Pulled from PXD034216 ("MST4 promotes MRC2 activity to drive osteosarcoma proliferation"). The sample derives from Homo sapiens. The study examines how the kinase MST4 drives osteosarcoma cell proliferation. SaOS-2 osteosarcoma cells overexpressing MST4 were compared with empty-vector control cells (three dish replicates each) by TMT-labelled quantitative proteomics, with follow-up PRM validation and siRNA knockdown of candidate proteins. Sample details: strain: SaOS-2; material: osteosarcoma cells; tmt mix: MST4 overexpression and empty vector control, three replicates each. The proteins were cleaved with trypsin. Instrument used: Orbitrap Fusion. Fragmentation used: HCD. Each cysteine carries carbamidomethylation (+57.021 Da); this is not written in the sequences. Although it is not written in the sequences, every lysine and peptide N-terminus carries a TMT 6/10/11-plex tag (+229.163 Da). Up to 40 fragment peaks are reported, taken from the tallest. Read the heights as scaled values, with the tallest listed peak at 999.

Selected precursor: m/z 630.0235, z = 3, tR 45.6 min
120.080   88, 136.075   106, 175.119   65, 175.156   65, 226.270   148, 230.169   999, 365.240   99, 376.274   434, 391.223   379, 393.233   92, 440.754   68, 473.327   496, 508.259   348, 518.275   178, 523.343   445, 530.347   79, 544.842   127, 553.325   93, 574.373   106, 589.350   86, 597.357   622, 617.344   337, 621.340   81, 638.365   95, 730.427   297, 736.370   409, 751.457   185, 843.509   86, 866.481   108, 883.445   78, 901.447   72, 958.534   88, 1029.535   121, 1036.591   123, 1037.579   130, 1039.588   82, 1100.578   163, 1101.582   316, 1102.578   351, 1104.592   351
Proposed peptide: VSHIDVITAEM(+15.99)AK
Confidence: 90%
Elemental formula: C77[13C]8H144N18[15N]2O25S
Calculated monoisotopic mass: 1887.0541 Da
Error: -2.9 ppm
Matched intensity: 27%
Backbone bonds with an ion: 4 of 12
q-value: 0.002
Stretches of unproven order: V1-H3, I4-D5, I7-A12
What each peak is:
376.274	y1
553.325	b3
391.223	b5^2
440.754	b6^2
530.347	y3-CH4SO
730.427	y5-CH4SO
230.169	cleaved tag